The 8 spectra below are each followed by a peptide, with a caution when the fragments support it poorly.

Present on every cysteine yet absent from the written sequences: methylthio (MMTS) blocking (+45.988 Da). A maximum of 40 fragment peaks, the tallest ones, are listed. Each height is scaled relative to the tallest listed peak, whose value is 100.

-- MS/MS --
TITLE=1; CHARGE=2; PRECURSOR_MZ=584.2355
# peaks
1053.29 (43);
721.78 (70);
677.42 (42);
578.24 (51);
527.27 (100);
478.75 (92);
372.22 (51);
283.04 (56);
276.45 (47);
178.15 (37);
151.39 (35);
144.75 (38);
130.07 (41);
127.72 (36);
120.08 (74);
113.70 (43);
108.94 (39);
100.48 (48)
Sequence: [-17.0265]-QWEYCGQPK - 0.90
Calculated mass: 1166.4525 Da; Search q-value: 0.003
Labelled peaks:
372.22  y3
578.24  y5

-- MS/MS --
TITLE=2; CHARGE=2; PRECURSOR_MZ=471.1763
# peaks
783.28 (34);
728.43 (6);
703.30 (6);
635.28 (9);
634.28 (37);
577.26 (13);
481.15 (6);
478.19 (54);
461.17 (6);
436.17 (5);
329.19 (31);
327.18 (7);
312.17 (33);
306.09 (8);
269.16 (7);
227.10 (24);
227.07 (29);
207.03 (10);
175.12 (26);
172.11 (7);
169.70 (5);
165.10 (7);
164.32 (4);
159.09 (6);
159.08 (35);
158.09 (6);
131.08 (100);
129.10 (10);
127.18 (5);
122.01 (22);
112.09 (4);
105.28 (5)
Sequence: SACGVCPGR - 0.99
Calculated mass: 940.3387 Da; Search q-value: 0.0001
Labelled peaks:
131.08  a2
478.19  y4
634.28  y6
159.08  b2
783.28  y7
312.17  y3-NH3
329.19  y3
175.12  y1
577.26  y5
207.03  int(CG)
306.09  int(CGV)
461.17  y4-NH3
158.09  y1-NH3
112.09  imm(R-NH3)

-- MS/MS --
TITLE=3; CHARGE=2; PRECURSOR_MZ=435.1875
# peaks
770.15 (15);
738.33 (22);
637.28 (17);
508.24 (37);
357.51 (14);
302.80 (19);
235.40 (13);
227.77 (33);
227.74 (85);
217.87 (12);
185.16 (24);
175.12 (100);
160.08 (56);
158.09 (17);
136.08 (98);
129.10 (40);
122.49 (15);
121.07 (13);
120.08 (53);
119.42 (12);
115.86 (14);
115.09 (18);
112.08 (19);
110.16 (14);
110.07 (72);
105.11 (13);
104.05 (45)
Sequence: MTEACIR - 0.98
Calculated mass: 868.3605 Da; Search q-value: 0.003
Labelled peaks:
175.12  y1
104.05  imm(M)
508.24  y4
738.33  y6
158.09  y1-NH3
637.28  y5

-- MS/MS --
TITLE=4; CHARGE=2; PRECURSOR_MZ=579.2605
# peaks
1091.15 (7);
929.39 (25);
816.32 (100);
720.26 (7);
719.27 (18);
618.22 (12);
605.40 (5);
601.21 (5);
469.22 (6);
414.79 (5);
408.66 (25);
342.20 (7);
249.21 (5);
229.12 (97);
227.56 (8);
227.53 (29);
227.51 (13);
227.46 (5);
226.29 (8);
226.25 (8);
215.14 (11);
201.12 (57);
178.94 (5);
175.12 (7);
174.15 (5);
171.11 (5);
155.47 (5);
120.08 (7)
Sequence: VELPTCMYR - 0.99
Calculated mass: 1156.5079 Da; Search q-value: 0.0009
Labelled peaks:
816.32  y6
229.12  b2
201.12  a2
408.66  y6(2+)
929.39  y7
719.27  y5
618.22  y4
175.12  y1
342.20  b3
469.22  y3

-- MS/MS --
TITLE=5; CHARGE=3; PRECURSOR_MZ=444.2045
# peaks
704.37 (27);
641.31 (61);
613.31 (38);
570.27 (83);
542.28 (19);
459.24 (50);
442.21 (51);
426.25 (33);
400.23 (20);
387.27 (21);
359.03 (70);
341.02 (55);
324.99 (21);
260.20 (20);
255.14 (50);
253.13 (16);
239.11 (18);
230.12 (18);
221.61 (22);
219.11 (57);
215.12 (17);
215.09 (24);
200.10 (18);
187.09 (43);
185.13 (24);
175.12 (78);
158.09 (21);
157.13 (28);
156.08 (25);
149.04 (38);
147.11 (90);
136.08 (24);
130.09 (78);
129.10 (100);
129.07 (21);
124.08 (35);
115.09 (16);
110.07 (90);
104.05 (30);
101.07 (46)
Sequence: LCVQNSHQEAR - 0.60
Labelled peaks:
110.07  imm(H)
175.12  y1
101.07  imm(Q)
158.09  y1-NH3

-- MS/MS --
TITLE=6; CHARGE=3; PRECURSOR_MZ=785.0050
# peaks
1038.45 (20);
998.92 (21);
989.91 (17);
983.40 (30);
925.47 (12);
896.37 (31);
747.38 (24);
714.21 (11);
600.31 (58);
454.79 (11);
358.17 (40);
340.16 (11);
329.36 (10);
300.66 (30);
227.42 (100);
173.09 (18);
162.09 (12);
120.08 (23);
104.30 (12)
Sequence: TAGQPEGGPGADFGQSCFPAEAGR - 0.90
Calculated mass: 2351.9899 Da; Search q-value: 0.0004
Labelled peaks:
600.31  y6
358.17  b4
896.37  y8
983.40  y9
300.66  y6(2+)
747.38  y7
120.08  imm(F)
1038.45  b12
173.09  b2
989.91  y20-NH3(2+)
340.16  b4-H2O

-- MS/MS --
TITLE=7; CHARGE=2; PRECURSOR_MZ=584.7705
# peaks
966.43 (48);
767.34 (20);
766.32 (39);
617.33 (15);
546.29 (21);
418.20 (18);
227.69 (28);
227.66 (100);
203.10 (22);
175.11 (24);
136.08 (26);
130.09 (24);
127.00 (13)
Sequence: TTSLCAGPSASK - 0.90
Calculated mass: 1167.5264 Da; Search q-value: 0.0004
Labelled peaks:
966.43  y10
766.32  y8
175.11  a2
130.09  y1-NH3
203.10  b2
546.29  y6
617.33  y7

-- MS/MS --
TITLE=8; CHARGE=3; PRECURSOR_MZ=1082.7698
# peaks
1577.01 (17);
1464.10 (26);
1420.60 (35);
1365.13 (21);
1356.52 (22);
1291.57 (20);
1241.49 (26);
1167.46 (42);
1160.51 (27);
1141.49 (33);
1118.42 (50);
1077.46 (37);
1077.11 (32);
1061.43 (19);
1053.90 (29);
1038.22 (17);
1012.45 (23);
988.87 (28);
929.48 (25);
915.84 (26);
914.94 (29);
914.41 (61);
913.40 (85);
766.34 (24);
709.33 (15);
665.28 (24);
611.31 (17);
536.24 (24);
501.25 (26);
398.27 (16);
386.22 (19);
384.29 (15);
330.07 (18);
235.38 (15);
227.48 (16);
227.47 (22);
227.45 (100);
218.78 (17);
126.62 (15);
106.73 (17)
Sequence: CAVSDVEMQEHYDEFFEEVFTEMEEK - 0.90
Calculated mass: 3245.2862 Da; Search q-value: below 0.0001
Labelled peaks:
913.40  y7
1167.46  b19(2+)
1420.60  y22(2+)
1141.49  y9
1077.11  parent-NH3(3+)
988.87  b16(2+)
1464.10  y23(2+)
536.24  y4
766.34  y6
665.28  y5
1012.45  y8
709.33  y11(2+)

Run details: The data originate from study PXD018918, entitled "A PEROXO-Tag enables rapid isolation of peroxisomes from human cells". The sample is from Homo sapiens. Conditions of this sample: strain: HEK293T; material: whole-cell lysate; extract: none (whole-cell digest); pool: Control-PEROXO and HA-PEROXO cells combined, high pH fractionated. Peptides were generated by digestion with trypsin. Spectra were acquired on Q Exactive HF-X.